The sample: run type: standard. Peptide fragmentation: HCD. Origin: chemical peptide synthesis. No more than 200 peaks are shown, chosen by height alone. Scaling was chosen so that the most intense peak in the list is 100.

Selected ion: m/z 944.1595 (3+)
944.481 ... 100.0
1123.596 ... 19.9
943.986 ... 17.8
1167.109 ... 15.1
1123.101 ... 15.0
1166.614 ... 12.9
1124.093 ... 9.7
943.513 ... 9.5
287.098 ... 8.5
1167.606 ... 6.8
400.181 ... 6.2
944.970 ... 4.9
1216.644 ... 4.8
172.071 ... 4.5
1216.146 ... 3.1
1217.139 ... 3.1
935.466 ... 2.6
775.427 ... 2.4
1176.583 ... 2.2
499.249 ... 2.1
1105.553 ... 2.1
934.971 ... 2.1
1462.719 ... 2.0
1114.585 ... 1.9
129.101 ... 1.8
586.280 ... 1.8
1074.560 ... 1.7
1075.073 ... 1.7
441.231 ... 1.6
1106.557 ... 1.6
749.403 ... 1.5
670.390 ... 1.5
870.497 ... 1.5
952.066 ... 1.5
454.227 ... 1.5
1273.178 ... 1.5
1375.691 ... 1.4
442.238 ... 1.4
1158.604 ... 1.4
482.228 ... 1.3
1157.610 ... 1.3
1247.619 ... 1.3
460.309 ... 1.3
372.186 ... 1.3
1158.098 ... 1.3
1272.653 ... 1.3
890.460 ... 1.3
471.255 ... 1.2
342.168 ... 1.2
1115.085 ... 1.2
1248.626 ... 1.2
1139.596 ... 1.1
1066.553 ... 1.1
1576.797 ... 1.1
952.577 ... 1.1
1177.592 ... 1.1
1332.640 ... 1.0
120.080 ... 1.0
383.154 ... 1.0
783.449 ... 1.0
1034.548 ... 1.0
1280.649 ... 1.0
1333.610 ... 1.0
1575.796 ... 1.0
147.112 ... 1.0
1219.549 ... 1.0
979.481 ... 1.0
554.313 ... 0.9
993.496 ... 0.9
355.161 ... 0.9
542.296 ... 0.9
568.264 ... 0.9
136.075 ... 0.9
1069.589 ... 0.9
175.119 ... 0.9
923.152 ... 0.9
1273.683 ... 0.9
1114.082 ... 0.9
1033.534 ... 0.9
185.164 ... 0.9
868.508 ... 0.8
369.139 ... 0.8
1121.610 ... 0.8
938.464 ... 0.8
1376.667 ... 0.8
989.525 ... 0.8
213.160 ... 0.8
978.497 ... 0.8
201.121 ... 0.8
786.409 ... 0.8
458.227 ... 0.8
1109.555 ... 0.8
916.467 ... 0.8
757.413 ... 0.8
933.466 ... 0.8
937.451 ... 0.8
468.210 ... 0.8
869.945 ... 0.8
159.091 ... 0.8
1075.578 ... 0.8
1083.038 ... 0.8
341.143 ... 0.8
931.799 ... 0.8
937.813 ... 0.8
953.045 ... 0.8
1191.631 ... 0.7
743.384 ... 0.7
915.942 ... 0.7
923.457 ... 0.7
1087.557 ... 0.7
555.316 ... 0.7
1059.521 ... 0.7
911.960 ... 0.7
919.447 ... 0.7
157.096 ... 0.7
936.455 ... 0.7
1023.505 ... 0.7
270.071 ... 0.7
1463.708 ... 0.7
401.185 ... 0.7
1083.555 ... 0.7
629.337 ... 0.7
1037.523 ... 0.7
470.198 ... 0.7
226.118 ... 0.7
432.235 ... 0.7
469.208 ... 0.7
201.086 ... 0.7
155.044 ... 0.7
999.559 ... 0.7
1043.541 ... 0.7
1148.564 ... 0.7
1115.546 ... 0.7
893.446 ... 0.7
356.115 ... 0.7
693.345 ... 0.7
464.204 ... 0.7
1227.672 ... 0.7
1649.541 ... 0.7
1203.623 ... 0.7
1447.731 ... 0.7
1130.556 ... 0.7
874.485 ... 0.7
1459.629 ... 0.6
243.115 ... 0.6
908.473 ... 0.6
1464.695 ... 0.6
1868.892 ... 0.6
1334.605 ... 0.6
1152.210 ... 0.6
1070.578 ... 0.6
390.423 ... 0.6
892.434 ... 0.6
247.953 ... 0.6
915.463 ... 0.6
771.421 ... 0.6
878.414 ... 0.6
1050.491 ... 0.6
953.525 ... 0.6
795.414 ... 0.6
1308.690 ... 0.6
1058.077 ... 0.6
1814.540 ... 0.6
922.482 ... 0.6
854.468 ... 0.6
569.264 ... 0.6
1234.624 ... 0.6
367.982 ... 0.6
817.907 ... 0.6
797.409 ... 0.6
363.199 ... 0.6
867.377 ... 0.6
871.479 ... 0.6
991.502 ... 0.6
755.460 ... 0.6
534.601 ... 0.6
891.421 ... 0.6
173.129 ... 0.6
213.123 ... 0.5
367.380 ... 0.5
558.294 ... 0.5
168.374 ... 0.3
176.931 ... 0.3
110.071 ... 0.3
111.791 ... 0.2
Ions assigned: 120.080 immonium F, 129.101 y1-H2O, 147.112 y1, 155.044 b2-NH3, 159.091 immonium W, 172.071 b2, 173.129 int. SL-CO, 185.164 int. LV-CO, 201.121 int. SL, 213.160 int. LV, 270.071 b3-NH3, 287.098 b3, 372.186 a4, 383.154 b4-NH3, 400.181 b4, 401.185 b4 isotope, 460.309 y4, 471.255 a5, 482.228 b5-NH3, 499.249 b5, 542.296 int. PPFSL, 568.264 b6-H2O, 569.264 b6-H2O isotope, 586.280 b6, 670.390 int. PPFSLK, 757.413 y6-H2O, 775.427 y6, 854.468 b17-H2O^2, 890.460 y7, 1074.560 y19^2, 1105.553 y9, 1106.557 y9 isotope, 1109.555 b11-H2O, 1114.082 y20-H2O^2, 1114.585 y20-NH3^2, 1115.085 y20-NH3^2 isotope, 1123.101 y20^2, 1123.596 y20^2 isotope, 1124.093 y20^2 2nd isotope, 1157.610 y21-H2O^2, 1166.614 y21^2, 1167.109 y21^2 isotope, 1167.606 y21^2 2nd isotope, 1176.583 y10, 1177.592 y10 isotope, 1216.146 y22^2, 1216.644 y22^2 isotope, 1217.139 y22^2 2nd isotope, 1247.619 y11, 1248.626 y11 isotope, 1375.691 y12, 1462.719 y13, 1575.796 y14, 1576.797 y14 isotope
Ranked matches:
#1 NGDLVSPPFSLKLSQAASQDWETVLK	0.99
Modified residues: none; Error: +0.6 ppm; Intensity explained: 41%; Bond coverage: 16 of 25; Measured neutral mass: 2829.457 Da